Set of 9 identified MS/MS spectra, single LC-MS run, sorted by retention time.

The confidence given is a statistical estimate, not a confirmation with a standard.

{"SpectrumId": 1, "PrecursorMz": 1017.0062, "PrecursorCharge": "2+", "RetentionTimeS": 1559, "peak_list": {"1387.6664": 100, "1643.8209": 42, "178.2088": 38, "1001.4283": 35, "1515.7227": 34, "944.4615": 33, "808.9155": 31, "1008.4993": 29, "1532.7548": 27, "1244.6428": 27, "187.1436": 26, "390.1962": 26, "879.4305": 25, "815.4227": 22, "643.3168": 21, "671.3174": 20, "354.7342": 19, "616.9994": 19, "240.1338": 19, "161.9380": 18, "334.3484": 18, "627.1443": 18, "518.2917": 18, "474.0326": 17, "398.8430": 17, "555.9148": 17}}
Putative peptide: TISDRLEETNLDQKNEK - 90%
Mods: none
Elemental formula: C83H141N25O34
Theoretical neutral mass: 2032.0073 Da
Error: -4.6 ppm
Source protein: histidine kinase (Fjoh_0937, A5FLF8)
Order not shown by the fragments: T1-D4, R5-E7, T9-D12, E16-K17
Assigned peaks: 390.20 y3 | 518.29 y4 | 808.92 y13++ | 815.42 b7 | 944.46 b8 | 1387.67 b12 | 1515.72 b13 | 1643.82 b14 | 879.43 b15++ | 187.14 a2 | 1008.50 precursor-NH3++

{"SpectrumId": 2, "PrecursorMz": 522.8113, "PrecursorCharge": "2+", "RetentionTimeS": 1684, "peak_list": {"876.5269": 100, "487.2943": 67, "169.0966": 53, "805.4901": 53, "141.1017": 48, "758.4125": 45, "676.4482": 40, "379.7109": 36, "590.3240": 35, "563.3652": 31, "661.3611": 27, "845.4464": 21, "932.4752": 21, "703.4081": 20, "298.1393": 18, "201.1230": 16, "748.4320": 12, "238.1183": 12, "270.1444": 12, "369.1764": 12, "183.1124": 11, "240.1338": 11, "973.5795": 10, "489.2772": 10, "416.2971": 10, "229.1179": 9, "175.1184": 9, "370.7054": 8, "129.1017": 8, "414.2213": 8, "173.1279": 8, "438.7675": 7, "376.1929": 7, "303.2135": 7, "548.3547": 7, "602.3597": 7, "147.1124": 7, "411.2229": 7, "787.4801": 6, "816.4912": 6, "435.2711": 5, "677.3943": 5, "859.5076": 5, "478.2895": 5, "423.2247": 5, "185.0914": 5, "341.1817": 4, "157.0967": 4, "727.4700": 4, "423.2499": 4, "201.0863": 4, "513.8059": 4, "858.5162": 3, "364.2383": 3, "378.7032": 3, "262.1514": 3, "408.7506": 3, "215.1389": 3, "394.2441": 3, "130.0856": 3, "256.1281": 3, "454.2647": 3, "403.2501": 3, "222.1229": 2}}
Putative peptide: APAELFIRK - 99%
Mods: none
Elemental formula: C49H81N13O12
Theoretical neutral mass: 1043.6128 Da
Error: -4.5 ppm
Source protein: P-type Zn(2+) transporter (Fjoh_3344, A5FEL0)
Order not shown by the fragments: none
Assigned peaks: 147.11 y1 | 303.21 y2 | 416.30 y3 | 563.37 y4 | 676.45 y5 | 805.49 y6 | 403.25 y6++ | 876.53 y7 | 438.77 y7++ | 973.58 y8 | 487.29 y8++ | 169.10 b2 | 240.13 b3 | 369.18 b4 | 129.10 y1-H2O | 130.09 y1-NH3 | 787.48 y6-H2O | 394.24 y6-H2O++ | 858.52 y7-H2O | 859.51 y7-NH3 | 478.29 y8-H2O++ | 222.12 b3-H2O | 141.10 a2 | 341.18 a4 | 513.81 precursor-H2O++ | 201.09 AE internal | 298.14 PAE internal | 411.22 PAEL internal
Likely co-fragmented peptide: LSSPATLNSR/2 at m/z 523.28, with 175.12 y1 | 201.12 b2 | 262.15 y2 | 376.19 y3 | 489.28 y4 | 590.32 y5 | 661.36 y6 | 758.41 y7 | 845.45 y8 | 932.48 y9

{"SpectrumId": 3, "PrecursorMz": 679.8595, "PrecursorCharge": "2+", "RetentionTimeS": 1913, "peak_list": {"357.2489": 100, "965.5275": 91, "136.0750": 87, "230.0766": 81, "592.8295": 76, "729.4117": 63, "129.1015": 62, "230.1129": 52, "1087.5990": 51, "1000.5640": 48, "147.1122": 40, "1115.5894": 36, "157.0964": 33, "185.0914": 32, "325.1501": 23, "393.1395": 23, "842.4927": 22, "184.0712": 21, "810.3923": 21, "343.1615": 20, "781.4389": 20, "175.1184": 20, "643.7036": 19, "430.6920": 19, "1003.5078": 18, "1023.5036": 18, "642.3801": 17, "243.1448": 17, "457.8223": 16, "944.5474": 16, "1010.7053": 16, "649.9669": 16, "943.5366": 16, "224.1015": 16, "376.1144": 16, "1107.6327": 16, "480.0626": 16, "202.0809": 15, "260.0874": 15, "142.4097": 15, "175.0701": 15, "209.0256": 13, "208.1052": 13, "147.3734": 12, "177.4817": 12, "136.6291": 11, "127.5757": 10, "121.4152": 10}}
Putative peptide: SSPSGTISGEVPLK - 99%
Mods: none
Elemental formula: C58H99N15O22
Theoretical neutral mass: 1357.7089 Da
Error: -3.3 ppm
Source protein: RagB/SusD domain protein (Fjoh_2078, A5FI68)
Order not shown by the fragments: G9-V11, P12-L13
Assigned peaks: 147.11 y1 | 357.25 y3 | 642.38 y6 | 729.41 y7 | 842.49 y8 | 943.54 y9 | 1000.56 y10 | 1087.60 y11 | 592.83 y12++ | 175.07 b2 | 129.10 y1-H2O | 343.16 PSGT internal | 944.55 y9 isotope

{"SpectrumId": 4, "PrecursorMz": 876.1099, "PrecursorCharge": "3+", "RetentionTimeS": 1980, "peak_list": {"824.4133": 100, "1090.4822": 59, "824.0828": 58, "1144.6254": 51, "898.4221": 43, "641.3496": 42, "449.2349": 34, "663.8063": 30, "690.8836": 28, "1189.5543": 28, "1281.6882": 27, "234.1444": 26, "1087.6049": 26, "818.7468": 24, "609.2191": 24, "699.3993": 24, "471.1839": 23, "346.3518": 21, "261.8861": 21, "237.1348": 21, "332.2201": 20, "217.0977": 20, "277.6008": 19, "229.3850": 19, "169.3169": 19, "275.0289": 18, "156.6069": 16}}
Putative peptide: GVPGSNDNKVYDVHGNQLGLLSQSK - 90%
Mods: none
Elemental formula: C112H180N34O39
Theoretical neutral mass: 2625.3147 Da
Error: -2.6 ppm
Source protein: Hypothetical lipoprotein (Fjoh_0594, A5FMD9)
Order not shown by the fragments: G1-V2, P3-D12, N16-L21, S22-Q23, S24-K25
Assigned peaks: 234.14 y2 | 449.23 y4 | 1087.60 y10 | 1144.63 y11 | 1281.69 y12 | 641.35 y12++ | 690.88 y13++ | 824.08 y23+++ | 471.18 PGSND internal | 824.41 y23+++ isotope

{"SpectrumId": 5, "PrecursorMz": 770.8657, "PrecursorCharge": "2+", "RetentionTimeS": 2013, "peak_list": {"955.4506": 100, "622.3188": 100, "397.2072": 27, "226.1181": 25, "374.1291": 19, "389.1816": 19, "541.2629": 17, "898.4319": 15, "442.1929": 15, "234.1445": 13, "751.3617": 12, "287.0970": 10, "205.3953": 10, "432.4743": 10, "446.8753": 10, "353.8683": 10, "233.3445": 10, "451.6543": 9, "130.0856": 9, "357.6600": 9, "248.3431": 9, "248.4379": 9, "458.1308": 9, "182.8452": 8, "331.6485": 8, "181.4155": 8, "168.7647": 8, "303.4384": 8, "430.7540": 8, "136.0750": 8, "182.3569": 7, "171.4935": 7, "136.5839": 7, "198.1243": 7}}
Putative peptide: VSDNGIGFEPQYSK - 90%
Mods: none
Elemental formula: C68H101N17O24
Theoretical neutral mass: 1539.7205 Da
Error: -2.4 ppm
Source protein: histidine kinase (Fjoh_4842, A5FAC0)
Order not shown by the fragments: V1-I6, P10-Q11, S13-K14
Assigned peaks: 234.14 y2 | 397.21 y3 | 622.32 y5 | 751.36 y6 | 898.43 y7 | 955.45 y8 | 130.09 y1-NH3 | 198.12 PQ-CO internal | 226.12 PQ internal | 287.10 DNG internal | 374.13 SDNG internal | 389.18 PQY internal | 136.08 immonium Y

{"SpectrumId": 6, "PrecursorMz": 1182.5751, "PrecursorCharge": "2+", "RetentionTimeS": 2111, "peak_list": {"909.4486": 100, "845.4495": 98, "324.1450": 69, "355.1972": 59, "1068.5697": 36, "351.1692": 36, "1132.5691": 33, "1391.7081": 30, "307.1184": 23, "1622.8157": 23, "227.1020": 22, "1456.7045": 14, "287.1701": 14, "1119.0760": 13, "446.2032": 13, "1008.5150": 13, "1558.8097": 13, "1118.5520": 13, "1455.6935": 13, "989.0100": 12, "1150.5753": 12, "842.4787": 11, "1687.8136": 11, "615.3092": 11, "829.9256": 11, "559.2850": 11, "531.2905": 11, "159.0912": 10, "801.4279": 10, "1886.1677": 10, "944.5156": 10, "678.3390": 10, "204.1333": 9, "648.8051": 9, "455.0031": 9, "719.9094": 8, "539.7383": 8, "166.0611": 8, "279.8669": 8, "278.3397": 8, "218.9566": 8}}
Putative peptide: WHPEKPYGM[Oxidation]TLVPGGSFIM[Oxidation]GK - 90%
Mods: oxidation on M9 and oxidation on M19
Elemental formula: C109H162N26O29S2
Theoretical neutral mass: 2363.1442 Da
Error: -3.6 ppm
Source protein: GldK (gldK, A5FIS8)
Order not shown by the fragments: W1-H2, P3-K5, P6-L11, P13-I18, G20-K21
Assigned peaks: 204.13 y2 | 351.17 y3 | 909.45 y9 | 1008.52 y10 | 324.15 b2 | 678.34 b5 | 1455.69 b12 | 287.17 y3-CH4SO | 845.45 y9-CH4SO | 944.52 y10-CH4SO | 1622.82 y16-CH4SO | 1391.71 b12-CH4SO | 1150.58 precursor-CH4SO++ | 355.20 PEK internal | 446.20 PGGSF internal | 559.29 PGGSFI internal | 615.31 PEKPY internal | 159.09 immonium W | 1456.70 b12 isotope

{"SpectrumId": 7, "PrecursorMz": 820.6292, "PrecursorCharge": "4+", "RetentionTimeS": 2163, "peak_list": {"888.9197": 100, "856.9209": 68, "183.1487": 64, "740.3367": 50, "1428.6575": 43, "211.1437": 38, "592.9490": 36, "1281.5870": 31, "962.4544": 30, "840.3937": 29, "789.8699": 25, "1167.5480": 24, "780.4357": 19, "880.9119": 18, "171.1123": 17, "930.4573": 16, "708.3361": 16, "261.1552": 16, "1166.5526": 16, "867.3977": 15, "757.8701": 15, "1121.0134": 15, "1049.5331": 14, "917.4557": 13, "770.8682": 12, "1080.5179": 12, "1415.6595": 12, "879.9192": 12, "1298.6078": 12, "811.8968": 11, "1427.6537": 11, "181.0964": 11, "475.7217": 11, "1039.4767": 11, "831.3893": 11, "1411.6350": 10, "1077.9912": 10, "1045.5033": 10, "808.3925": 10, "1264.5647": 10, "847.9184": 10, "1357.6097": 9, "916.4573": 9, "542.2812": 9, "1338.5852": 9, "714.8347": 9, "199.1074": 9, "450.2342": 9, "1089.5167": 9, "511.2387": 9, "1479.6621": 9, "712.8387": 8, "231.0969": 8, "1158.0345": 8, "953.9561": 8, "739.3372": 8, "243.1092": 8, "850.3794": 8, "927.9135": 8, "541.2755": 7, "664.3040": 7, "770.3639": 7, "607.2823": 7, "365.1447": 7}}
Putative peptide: LGGSYFNQTASTEFPTVGGHDAM[Oxidation]DRTYVGGK - 90%
Mods: oxidation on M23
Elemental formula: C142H211N39O49S
Theoretical neutral mass: 3278.4939 Da
Error: -1.9 ppm
Source protein: Outer membrane protein beta-barrel domain-containing protein (Fjoh_1311, A5FKD0)
Order not shown by the fragments: L1-G2, G3-N7, T9-A10, S11-E13, G18-D24, R25-V28, G29-K31
Assigned peaks: 261.16 y3 | 780.44 y7 | 1479.66 y14 | 740.34 y14++ | 789.87 y15++ | 840.39 y16++ | 888.92 y17++ | 592.95 y17+++ | 962.45 y18++ | 1121.01 y21++ | 171.11 b2 | 739.34 b7 | 867.40 b8 | 1039.48 b10 | 1049.53 y10-CH4SO | 1415.66 y14-CH4SO | 708.34 y14-CH4SO++ | 757.87 y15-CH4SO++ | 808.39 y16-CH4SO++ | 831.39 y16-H2O++ | 856.92 y17-CH4SO++ | 879.92 y17-H2O++ | 930.46 y18-CH4SO++ | 607.28 b6-H2O | 850.38 b8-NH3 | 1338.59 b13-H2O | 365.14 GGSY internal

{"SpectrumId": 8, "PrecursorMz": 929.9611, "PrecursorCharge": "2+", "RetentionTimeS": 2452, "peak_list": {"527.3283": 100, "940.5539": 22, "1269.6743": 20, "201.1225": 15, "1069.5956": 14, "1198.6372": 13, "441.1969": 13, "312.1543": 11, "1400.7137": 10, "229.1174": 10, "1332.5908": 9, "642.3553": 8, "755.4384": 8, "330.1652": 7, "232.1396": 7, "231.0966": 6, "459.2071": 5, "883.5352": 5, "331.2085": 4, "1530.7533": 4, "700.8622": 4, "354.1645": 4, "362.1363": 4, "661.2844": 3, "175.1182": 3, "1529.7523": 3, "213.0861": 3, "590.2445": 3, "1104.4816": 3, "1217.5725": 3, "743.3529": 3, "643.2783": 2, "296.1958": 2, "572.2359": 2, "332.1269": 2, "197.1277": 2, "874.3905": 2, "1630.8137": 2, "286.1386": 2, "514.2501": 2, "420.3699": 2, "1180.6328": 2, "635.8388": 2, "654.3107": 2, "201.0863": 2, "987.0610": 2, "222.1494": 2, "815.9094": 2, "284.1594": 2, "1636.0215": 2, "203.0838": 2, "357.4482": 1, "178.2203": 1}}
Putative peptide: DLTEMAEEGKLDPVVGR - 99%
Mods: none
Elemental formula: C78H131N21O29S
Theoretical neutral mass: 1857.9142 Da
Error: -3.5 ppm
Source protein: ATPase AAA-2 domain protein (Fjoh_2583, A5FGR7)
Order not shown by the fragments: D1-L2, P13-V14
Assigned peaks: 175.12 y1 | 232.14 y2 | 331.21 y3 | 527.33 y5 | 642.36 y6 | 755.44 y7 | 883.54 y8 | 940.55 y9 | 1069.60 y10 | 1198.64 y11 | 1269.67 y12 | 1400.71 y13 | 700.86 y13++ | 1529.75 y14 | 1630.81 y15 | 815.91 y15++ | 229.12 b2 | 330.17 b3 | 459.21 b4 | 590.24 b5 | 661.28 b6 | 1104.48 b10 | 1217.57 b11 | 1332.59 b12 | 1180.63 y11-H2O | 312.15 b3-H2O | 441.20 b4-H2O | 572.24 b5-H2O | 643.28 b6-H2O | 201.12 a2 | 197.13 PV internal | 201.09 AE internal | 203.08 MA internal | 213.09 DP internal | 231.10 TE internal | 296.20 PVV internal | 332.13 EMA internal | 362.14 TEM internal | 1530.75 y14 isotope

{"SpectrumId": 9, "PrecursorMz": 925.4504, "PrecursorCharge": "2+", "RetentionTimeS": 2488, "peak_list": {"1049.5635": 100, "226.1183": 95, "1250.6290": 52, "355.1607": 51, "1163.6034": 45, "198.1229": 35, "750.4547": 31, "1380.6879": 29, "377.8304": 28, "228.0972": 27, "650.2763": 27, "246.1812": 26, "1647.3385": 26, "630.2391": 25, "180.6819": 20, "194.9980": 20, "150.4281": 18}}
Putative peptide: ASSPQESNPDSPFIFVK - 90%
Mods: none
Elemental formula: C83H124N20O28
Theoretical neutral mass: 1848.8894 Da
Error: -1.7 ppm
Source protein: Two component transcriptional regulator, LytTR family (Fjoh_2030, A5FIA9)
Order not shown by the fragments: A1-E6, P9-S11, P12-F15, V16-K17
Assigned peaks: 246.18 y2 | 750.45 y6 | 1049.56 y9 | 1163.60 y10 | 1250.63 y11 | 228.10 b3-H2O | 198.12 PQ-CO internal | 226.12 PQ internal | 355.16 PQE internal

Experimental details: The sample comes from Flavobacterium johnsoniae UW101. Conditions of this sample: strain: UW101; extract: SDS-PAGE gel bands, trypsin digest. Enzyme: trypsin. Instrument = Orbitrap Fusion Lumos.